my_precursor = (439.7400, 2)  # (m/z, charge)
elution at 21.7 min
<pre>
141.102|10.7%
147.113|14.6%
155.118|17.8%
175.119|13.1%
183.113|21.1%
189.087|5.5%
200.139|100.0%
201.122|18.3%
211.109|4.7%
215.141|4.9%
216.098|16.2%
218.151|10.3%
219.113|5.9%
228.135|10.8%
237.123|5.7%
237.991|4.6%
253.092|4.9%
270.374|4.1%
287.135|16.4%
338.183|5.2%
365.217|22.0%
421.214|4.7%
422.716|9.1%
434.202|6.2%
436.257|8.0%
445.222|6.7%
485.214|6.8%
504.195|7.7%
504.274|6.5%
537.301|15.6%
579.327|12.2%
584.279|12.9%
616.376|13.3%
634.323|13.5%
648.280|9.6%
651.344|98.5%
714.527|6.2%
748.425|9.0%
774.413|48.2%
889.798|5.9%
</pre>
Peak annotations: y(1)+ at 147.113 | y(2)+ at 218.151 | y(3)+ at 365.217 | y(4)+ at 436.257 | y(5)+ at 537.301 | y(6)+ at 651.344 | b(2)+ at 228.135 | y(2)-NH3+ at 201.122 | y(6)-NH3+ at 634.323 | b(2)-NH3+ at 211.109 | a(2)+ at 200.139 | int. NT at 216.098 | int. AF at 219.113 | int. NTA at 287.135 | int. NTAF at 434.202
Putative peptide: NINTAFAK, probability 0.99
Mods: none
Monoisotopic mass: 877.4658 Da
Mass error: -0.4 ppm
Matched intensity: 58%
Backbone bonds with an ion: 6 of 7
Protein match: NYN domain-containing protein (At3g62460, A0A384KNX8)
Position in protein: 82-89
Residues whose order the peaks leave open: N1-I2

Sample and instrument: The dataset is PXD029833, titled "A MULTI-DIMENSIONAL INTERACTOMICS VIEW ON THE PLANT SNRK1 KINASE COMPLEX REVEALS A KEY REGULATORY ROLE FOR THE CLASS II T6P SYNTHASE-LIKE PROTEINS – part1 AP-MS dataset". The sample derives from Arabidopsis thaliana. The peptides result from digestion with trypsin.